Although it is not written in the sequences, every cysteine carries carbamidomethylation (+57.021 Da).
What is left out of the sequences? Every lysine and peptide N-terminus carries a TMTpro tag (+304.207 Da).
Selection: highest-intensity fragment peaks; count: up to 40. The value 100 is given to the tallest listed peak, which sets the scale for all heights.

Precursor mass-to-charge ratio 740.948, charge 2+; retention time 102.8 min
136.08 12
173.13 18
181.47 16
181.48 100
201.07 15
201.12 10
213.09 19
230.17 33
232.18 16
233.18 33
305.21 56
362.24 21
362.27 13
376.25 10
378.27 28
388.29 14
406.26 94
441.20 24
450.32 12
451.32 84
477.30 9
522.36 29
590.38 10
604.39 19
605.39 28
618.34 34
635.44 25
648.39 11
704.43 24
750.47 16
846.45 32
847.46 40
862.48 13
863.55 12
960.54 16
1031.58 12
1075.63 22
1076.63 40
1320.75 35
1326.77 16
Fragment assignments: 305.21 intact tag; 378.27 a1; 406.26 b1; 441.20 int(PDID); 451.32 y1; 522.36 y2; 618.34 b3; 635.44 y3; 750.47 y4; 846.45 b5; 863.55 y5; 1075.63 y7
Best candidate: TPDIDLAK [secure]
Modified residues: only the fixed ones
Formula: C54[13C]14H115N11[15N]4O20
Calculated mass: 1479.8794 Da
Bonds covered: 6 of 7
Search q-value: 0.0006

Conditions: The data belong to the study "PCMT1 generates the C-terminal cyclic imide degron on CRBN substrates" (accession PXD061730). The study's record names Homo sapiens and Mus musculus. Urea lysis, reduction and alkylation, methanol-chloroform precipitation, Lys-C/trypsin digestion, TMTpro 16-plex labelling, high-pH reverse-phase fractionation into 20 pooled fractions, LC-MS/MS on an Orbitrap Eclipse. The sample: run type: fraction series; material: hippocampus; tmt channels: wild type and Crbn knockout mice (4 each); fraction: 4. The digestion used trypsin. Note that the data were acquired on Orbitrap Eclipse with HCD fragmentation.